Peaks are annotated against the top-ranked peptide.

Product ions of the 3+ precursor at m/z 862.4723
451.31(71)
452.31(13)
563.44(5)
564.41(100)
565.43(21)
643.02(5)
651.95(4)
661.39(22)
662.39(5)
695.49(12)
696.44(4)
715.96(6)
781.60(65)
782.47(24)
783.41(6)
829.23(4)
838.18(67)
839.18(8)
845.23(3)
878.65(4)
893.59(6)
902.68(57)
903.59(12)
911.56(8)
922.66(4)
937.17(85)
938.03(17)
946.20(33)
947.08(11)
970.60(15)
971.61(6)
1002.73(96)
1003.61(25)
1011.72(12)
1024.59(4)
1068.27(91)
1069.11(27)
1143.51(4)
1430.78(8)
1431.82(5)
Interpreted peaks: 451.31 = y1; 452.31 = y1 iso1; 564.41 = y2; 565.43 = y2 iso1; 651.95 = b9²⁺; 661.39 = b3; 662.39 = b3 iso1; 695.49 = y3; 696.44 = y3 iso1; 715.96 = b10²⁺; 781.60 = b11²⁺; 782.47 = y4; 783.41 = y4 iso1; 838.18 = b12²⁺; 902.68 = b13²⁺; 911.56 = y5; 937.17 = b14-H2O²⁺; 946.20 = b14²⁺; 970.60 = b6; 971.61 = b6 iso1; 1002.73 = b15-H2O²⁺; 1011.72 = b15²⁺; 1024.59 = y6; 1068.27 = b16²⁺; 1430.78 = b10; 1431.82 = b10 iso1
Top candidate: [TMTpro]-AGK[Succinyl]PVIC[Carbamidomethyl]ATQMLESMIK[TMTpro]
Est. probability: 85%
Competing matches: none in contention
Source protein: Pyruvate kinase PKM (PKM, P14618); Residues: 320-336; Precursor neutral mass: 2584.395 Da; Order taken from the database: A1-K3, P4-I6, C7-T9

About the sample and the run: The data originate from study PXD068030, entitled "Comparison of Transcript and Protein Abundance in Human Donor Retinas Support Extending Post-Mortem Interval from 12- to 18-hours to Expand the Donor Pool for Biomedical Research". Source organism: Homo sapiens. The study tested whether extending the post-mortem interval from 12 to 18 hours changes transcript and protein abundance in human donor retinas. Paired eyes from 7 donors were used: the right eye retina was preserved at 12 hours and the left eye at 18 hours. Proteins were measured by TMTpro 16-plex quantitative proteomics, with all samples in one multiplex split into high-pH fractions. Conditions of this sample: material: retina (macular punch inferior to fovea); mixed in multiplex: post-mortem interval 12 h and 18 h, 7 donors; fraction: high pH fraction 32% acetonitrile. Digestion: trypsin. Fragment spectra were generated by CID and measured on Orbitrap Eclipse. Fragments were measured at unit resolution, so match them within 0.5 m/z.